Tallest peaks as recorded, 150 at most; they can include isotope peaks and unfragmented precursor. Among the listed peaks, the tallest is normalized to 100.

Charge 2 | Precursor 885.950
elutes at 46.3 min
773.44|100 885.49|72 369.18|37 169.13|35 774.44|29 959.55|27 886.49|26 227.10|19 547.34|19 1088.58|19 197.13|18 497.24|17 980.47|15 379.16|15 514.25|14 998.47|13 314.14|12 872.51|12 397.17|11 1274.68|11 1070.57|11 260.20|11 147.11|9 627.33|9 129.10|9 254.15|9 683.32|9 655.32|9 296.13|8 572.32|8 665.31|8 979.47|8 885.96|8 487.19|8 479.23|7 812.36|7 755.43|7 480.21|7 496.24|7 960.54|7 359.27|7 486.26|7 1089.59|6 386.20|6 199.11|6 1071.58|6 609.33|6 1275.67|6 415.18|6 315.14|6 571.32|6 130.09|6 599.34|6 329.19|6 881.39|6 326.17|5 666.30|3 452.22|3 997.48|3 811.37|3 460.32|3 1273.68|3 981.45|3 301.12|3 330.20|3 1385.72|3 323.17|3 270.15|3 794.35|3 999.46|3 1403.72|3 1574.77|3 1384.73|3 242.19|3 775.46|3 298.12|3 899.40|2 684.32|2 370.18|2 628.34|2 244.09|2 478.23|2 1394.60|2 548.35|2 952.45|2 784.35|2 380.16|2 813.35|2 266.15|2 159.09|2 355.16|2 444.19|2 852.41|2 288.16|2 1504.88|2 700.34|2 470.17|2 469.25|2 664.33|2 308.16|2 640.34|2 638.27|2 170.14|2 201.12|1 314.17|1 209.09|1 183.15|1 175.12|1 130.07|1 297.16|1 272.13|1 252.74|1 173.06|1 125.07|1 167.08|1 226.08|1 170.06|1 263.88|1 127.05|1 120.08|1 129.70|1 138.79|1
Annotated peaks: y7 at 773.44, b4 at 369.18, a2 at 169.13, y7 isotope at 774.44, y9 at 959.55, PE internal at 227.10, y5 at 547.34, y10 at 1088.58, b2 at 197.13, b5 at 497.24, b9-H2O at 980.47, PESTV internal at 514.25, b9 at 998.47, PES internal at 314.14, y8 at 872.51, y11 at 1274.68, y10-H2O at 1070.57, y2 at 260.20, y1 at 147.11, PESTVL internal at 627.33, y1-H2O at 129.10, b3 at 254.15, b6 at 683.32, a6 at 655.32, PES-H2O internal at 296.13, b6-H2O at 665.31, parent++ at 885.96, GDQW internal at 487.19, b5-H2O at 479.23, b7 at 812.36, y7-H2O at 755.43, b5-NH3 at 480.21, y9 isotope at 960.54, y3 at 359.27, y10 isotope at 1089.59, PE-CO internal at 199.11, PEST internal at 415.18, QW internal at 315.14, y1-NH3 at 130.09, b8-H2O at 881.39, VPE internal at 326.17, b6-NH3 at 666.30, y4 at 460.32, b9-NH3 at 981.45, GDQ internal at 301.12, y12-NH3 at 1385.72, STV-H2O internal at 270.15, b7-H2O at 794.35, b9 isotope at 999.46, y14 at 1574.77, y12-H2O at 1384.73, y2-H2O at 242.19, b8 at 899.40, b4 isotope at 370.18, PESTVL internal isotope at 628.34, DQ internal at 244.09, y5 isotope at 548.35, imm(W) at 159.09, QWQ[+0.9840] internal at 444.19, STV internal at 288.16, a5 at 469.25, VPE-H2O internal at 308.16, a2 isotope at 170.14, TV internal at 201.12, PE-H2O internal at 209.09, VGD internal at 272.13, GD internal at 173.06
Top hit: PVGDQWQ[+0.9840]SVPESTVLK [near certain]
Modified residues: deamidation on Q7; Elemental formula: C79H123N19O27; Taxon: Homo sapiens; Order not shown by the fragments: P1-V2, P10-E11

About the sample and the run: Organism of origin: Homo sapiens. Digestion protease: trypsin. Ions fragmented via HCD.